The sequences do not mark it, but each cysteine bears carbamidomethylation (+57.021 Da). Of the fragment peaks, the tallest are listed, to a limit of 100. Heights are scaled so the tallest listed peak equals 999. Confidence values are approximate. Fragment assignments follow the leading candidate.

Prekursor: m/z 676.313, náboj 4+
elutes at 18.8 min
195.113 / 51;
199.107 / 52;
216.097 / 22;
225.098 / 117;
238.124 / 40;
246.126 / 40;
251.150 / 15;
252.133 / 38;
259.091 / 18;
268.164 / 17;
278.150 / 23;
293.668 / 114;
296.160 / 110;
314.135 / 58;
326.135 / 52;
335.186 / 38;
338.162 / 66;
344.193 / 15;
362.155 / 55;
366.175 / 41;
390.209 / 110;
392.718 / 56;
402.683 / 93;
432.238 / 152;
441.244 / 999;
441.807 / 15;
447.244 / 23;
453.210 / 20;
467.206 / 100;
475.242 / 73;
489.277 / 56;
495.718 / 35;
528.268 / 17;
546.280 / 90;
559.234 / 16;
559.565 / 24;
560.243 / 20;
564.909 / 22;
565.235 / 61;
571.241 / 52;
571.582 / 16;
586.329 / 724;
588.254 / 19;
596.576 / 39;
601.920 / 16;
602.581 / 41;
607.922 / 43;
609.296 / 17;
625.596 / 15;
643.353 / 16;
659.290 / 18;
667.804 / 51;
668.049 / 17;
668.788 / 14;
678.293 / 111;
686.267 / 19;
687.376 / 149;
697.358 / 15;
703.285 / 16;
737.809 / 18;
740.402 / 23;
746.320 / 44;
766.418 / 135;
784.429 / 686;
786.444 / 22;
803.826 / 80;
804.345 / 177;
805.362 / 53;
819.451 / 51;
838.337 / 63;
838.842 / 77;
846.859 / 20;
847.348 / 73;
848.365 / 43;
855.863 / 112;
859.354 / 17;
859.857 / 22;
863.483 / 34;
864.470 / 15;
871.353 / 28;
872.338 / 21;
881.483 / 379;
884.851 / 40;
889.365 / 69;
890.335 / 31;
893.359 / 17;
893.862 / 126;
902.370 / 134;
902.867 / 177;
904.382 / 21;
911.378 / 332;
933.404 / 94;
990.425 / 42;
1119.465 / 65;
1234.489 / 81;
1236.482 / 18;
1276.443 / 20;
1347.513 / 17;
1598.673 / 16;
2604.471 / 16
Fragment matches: [(441.244, "y8(2+)"), (586.329, "y5"), (784.429, "y7"), (881.483, "y8"), (911.378, "b16(2+)"), (902.867, "b16-NH3(2+)"), (432.238, "y8-H2O(2+)"), (687.376, "y6"), (766.418, "y7-H2O"), (902.370, "b16-H2O(2+)"), (225.098, "b2"), (293.668, "y5(2+)"), (296.160, "int(PPT)"), (390.209, "y3"), (467.206, "b8(2+)"), (933.404, "b8"), (402.683, "b7(2+)"), (546.280, "b5"), (1234.489, "b11"), (803.826, "b14(2+)"), (838.842, "b15-NH3(2+)"), (847.348, "b15(2+)"), (475.242, "b4"), (338.162, "b6(2+)"), (1119.465, "b10"), (838.337, "b15-H2O(2+)"), (565.235, "b15(3+)"), (392.718, "y7(2+)"), (489.277, "y4"), (362.155, "b3"), (199.107, "int(PT)"), (195.113, "int(PP)"), (746.320, "b13(2+)"), (607.922, "b16(3+)"), (990.425, "b9"), (238.124, "b4(2+)"), (335.186, "y6-H2O(2+)"), (495.718, "b9(2+)"), (447.244, "a4"), (278.150, "int(PPT-H2O)"), (216.097, "int(SQ)"), (560.243, "b10(2+)"), (259.091, "int(EE)"), (737.809, "b13-NH3(2+)"), (528.268, "b5-H2O"), (251.150, "int(HL)"), (344.193, "y6(2+)")]
Candidate sequences:
- HSHLAEEEGEDKEDSQPPTPVSQR - 0.99
Molecular formula: C111H172N34O45
Monoisotopic mass: 2701.2216 Da
Share of listed intensity explained: 76%
Bonds covered: 19 of 23
Species: Homo sapiens
Precursor neutral mass: 2701.223 Da
Residues the ladder does not order: H1-S2, K12-E13, S22-R24

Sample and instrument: Source species: Homo sapiens. The sample: strain: K562; treatment: none (nuclear proteome); extract: nuclear extract, FASP digest; method: label-free, SAX fractionation; fraction: SAX pH 4. Dissociation method: HCD.